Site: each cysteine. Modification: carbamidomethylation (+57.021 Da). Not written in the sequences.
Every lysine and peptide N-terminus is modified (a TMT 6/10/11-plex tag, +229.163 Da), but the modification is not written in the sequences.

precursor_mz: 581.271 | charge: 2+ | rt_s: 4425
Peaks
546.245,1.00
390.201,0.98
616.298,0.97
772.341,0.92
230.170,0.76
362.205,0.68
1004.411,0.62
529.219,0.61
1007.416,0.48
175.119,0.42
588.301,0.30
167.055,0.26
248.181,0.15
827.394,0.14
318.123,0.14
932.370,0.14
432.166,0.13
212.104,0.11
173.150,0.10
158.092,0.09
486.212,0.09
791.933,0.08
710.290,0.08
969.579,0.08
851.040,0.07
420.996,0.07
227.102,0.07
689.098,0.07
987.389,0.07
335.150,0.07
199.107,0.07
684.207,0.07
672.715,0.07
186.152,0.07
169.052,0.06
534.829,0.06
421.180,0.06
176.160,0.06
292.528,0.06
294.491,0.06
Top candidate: CPEPNCR
P(correct): 0.80
Measured neutral mass: 1160.527 Da
Explained peaks:
546.245 → y4
390.201 → b1
616.298 → b3
772.341 → y6
230.170 → tag ion
362.205 → a1
529.219 → y4-NH3
175.119 → y1
588.301 → a3
827.394 → b5
318.123 → y2-NH3
432.166 → y3-NH3
212.104 → internal PN
158.092 → y1-NH3
227.102 → internal PE
335.150 → y2
199.107 → internal PE-CO

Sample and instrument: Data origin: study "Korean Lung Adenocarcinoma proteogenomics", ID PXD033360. Organism of origin: Homo sapiens. The sample: material: lung tissue; clinical group: never-smoker lung adenocarcinoma without EGFR or ALK alteration; extract: tryptic peptides, high-pH reversed-phase fraction, global proteome; fraction: 15. Proteolysis: trypsin. Tandem mass spectra were obtained on Q Exactive by means of HCD fragmentation.